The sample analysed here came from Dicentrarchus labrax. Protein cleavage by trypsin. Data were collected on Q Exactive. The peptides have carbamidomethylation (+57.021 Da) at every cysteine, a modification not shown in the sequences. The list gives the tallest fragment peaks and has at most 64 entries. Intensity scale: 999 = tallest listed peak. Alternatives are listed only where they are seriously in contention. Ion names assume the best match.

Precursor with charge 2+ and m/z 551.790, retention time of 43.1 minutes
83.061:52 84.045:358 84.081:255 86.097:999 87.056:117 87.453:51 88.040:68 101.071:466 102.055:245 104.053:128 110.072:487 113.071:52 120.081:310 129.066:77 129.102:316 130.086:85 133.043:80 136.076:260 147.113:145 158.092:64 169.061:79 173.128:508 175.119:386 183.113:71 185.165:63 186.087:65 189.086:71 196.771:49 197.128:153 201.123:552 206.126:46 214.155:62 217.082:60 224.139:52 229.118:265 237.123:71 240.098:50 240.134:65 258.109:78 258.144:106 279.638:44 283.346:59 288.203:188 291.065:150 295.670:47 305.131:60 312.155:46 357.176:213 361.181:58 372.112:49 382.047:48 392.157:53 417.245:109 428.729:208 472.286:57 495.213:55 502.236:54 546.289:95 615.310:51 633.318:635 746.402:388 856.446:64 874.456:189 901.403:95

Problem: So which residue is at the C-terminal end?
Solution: R, that is, arginine.

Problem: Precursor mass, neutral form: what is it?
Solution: First m/z − 1.00728, then × 2: 1101.565 Da.

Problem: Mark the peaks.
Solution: 175.12 = y1, 288.20 = y2, 417.25 = y3, 546.29 = y4, 633.32 = y5, 746.40 = y6, 874.46 = y7, 229.12 = b2, 357.18 = b3, 158.09 = y1-NH3, 615.31 = y5-H2O, 856.45 = y7-H2O, 428.73 = y7-H2O^2, 201.12 = a2, 189.09 = int(SE-CO), 217.08 = int(SE), 240.10 = int(EQ-H2O), 258.11 = int(EQ), 84.05 = Imm-E-H2O, 86.10 = Imm-L/I, 101.07 = Imm-Q, 102.06 = Imm-E

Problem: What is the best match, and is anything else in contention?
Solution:
1. VEQISEELR, very high

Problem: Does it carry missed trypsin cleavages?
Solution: No site was missed.